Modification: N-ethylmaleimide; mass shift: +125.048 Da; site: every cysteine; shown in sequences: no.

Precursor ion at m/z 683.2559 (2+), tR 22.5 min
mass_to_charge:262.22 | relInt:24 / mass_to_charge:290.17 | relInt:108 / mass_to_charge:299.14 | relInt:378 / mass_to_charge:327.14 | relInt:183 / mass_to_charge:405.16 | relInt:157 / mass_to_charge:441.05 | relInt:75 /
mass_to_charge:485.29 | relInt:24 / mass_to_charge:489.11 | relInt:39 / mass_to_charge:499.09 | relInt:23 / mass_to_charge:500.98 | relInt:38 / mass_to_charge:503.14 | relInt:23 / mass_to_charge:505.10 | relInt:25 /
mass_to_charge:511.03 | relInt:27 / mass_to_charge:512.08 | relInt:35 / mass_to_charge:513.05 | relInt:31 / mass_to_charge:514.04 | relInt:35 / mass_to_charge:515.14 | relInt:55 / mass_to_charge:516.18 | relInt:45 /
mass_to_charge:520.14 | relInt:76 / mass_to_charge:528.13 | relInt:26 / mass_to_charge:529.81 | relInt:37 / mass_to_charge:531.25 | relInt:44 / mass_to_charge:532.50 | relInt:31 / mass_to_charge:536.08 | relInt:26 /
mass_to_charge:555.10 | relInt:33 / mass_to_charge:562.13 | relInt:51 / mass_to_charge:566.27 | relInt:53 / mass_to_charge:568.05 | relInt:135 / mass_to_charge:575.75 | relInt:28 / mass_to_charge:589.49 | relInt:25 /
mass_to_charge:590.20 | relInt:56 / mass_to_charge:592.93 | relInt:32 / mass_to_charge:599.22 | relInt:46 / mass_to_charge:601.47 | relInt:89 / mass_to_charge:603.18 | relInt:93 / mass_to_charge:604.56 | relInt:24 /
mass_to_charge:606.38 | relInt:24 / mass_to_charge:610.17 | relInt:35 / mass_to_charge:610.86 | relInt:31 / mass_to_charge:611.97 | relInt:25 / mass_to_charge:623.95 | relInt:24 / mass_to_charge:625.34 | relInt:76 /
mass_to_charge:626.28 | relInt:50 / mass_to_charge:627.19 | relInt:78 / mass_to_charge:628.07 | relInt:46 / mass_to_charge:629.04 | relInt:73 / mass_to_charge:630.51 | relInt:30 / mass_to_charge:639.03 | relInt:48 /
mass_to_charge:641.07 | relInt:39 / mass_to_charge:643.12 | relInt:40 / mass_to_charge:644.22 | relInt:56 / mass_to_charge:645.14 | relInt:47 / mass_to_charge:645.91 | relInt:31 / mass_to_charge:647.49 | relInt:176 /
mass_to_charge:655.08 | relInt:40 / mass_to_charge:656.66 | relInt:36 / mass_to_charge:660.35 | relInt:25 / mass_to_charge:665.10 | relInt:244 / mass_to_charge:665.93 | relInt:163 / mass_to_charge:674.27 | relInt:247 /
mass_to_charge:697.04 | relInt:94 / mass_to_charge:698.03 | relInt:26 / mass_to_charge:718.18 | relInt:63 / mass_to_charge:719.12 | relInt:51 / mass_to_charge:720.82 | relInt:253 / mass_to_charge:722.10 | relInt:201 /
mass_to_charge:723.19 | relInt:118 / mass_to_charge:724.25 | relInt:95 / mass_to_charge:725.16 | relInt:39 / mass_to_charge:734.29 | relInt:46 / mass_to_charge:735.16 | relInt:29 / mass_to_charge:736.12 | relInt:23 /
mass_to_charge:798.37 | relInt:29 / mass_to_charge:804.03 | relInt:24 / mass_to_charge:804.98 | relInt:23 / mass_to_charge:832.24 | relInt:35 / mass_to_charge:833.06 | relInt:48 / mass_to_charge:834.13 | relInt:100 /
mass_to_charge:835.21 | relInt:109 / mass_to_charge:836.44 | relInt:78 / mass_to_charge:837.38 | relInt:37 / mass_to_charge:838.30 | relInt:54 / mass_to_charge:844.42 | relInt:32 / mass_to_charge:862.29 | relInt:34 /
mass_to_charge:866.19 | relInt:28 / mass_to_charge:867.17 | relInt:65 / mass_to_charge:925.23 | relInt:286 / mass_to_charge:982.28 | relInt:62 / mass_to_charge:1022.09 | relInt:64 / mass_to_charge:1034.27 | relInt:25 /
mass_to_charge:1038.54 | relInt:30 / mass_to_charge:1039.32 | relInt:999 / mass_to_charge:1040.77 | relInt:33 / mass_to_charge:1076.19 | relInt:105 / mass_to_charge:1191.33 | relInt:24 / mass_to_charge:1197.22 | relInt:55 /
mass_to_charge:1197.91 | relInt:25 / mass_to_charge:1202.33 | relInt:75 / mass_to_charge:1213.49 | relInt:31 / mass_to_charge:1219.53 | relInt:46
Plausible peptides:
1) YYNCEYDDR (prob. 0.99)
PTMs: only the fixed ones
Monoisotopic mass: 1364.4979 Da
Precursor error: -0.5 ppm
Explained intensity: 38%
Bonds covered: 8 of 8
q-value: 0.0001
Order not fixed by the main ion series: none
Identified fragments:
290.17 → y2
299.14 → a2
327.14 → b2
405.16 → y3
441.05 → b3
568.05 → y4
674.27 → precursor-H2O 2+
697.04 → y5
698.03 → y5 iso1
925.23 → y6
1039.32 → y7
1076.19 → b7
1191.33 → b8
1202.33 → y8

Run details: Digestion was done with trypsin. MS instrument: Orbitrap Fusion Lumos | fragmentation: CID. The fragment scans are low resolution (about ±0.5 m/z).